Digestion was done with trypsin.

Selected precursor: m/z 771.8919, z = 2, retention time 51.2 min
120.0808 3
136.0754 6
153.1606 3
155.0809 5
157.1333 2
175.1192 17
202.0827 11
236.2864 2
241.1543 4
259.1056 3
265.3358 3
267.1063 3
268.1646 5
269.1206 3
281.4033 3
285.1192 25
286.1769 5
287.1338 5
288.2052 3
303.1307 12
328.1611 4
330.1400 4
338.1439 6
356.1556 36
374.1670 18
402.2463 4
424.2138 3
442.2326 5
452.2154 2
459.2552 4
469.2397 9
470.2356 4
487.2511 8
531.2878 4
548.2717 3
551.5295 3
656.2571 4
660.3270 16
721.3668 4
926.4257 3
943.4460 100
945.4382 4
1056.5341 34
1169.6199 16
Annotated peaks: y(1)+ +R (175.12); y(2)+ +I (288.21); y(3)+ +N (402.25); y(4)+ +E (531.29); y(5)+ +E (660.33); y(8)+ +PAD (943.45); y(9)+ +L (1056.53); y(10)+ +I (1169.62); b(2)+ +SN (202.08); b(3)+ +T (303.13); b(4)+ +A (374.17); b(5)+ +I (487.25); y(8)-NH3+ (926.43); b(3)-H2O+ (285.12); b(4)-H2O+ (356.16); b(5)-H2O+ (469.24); a(5)+ (459.26); internal TAI-H2O (268.16); internal TAI (286.18); internal NTA (287.13); internal PADEEN (656.26)
Candidate: SNTAILPADEENIR
Conf.: secure
Chemical formula: C64H107N19O25
Theoretical neutral mass: 1541.7686 Da
Mass error: +0.5 ppm
Intensity explained: 81%
Bond coverage: 10 of 13
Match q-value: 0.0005
Protein's organism: Salpingoeca rosetta
Neutral mass: 1541.769 Da